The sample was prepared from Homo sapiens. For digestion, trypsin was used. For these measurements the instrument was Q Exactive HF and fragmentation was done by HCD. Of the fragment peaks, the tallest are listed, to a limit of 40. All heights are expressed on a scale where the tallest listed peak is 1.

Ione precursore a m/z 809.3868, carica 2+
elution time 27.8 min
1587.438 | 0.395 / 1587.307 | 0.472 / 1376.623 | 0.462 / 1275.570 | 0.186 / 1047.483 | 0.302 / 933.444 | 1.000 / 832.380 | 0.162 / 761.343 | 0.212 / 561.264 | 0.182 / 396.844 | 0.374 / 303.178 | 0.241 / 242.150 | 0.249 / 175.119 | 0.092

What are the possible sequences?
IQTNNNPFQEEQR
P(correct): 0.99

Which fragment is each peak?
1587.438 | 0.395 unassigned / 1587.307 | 0.472 unassigned / 1376.623 | 0.462 y11 / 1275.570 | 0.186 y10 / 1047.483 | 0.302 y8 / 933.444 | 1.000 y7 / 832.380 | 0.162 unassigned / 761.343 | 0.212 unassigned / 561.264 | 0.182 y4 / 396.844 | 0.374 unassigned / 303.178 | 0.241 y2 / 242.150 | 0.249 b2 / 175.119 | 0.092 y1